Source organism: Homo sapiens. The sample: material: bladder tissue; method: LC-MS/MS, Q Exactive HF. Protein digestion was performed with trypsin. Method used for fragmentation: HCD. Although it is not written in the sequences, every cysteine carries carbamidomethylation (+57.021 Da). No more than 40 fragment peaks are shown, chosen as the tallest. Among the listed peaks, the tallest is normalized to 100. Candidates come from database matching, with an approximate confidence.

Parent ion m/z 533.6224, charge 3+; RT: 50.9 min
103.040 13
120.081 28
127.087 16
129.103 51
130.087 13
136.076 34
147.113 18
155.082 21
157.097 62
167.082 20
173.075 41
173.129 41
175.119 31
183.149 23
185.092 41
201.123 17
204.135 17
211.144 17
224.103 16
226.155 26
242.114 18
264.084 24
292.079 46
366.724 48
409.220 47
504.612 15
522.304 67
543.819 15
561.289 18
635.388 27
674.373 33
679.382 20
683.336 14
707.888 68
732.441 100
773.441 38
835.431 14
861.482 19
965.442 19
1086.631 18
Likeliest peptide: SPGPSSPKEPLLFSR
Probability: 99%
Other candidates: none
Modified residues: none
Formula: C72H115N19O22
Monoisotopic mass: 1597.8464 Da
Mass error: -0.6 ppm
Cleavages seen: 10 of 14
Source protein: LIM domain kinase 2 (LIMK2, P53671)
Position in protein: 293-307
Taxon: Homo sapiens
Measured neutral mass: 1597.845 Da
Stretches of unproven order: P4-S6, P7-K8, F13-S14
Assignments: 175.12 = y1, 409.22 = y3, 522.30 = y4, 635.39 = y5, 732.44 = y6, 366.72 = y6²⁺, 861.48 = y7, 1086.63 = y9, 543.82 = y9²⁺, 679.38 = y12²⁺, 707.89 = y13²⁺, 504.61 = y14³⁺, 185.09 = b2, 242.11 = b3, 167.08 = b2-H2O, 224.10 = b3-H2O, 157.10 = a2, 127.09 = int. PG-CO, 155.08 = int. PG, 183.15 = int. PL-CO, 211.14 = int. PL, 226.16 = int. PK, 120.08 = immonium F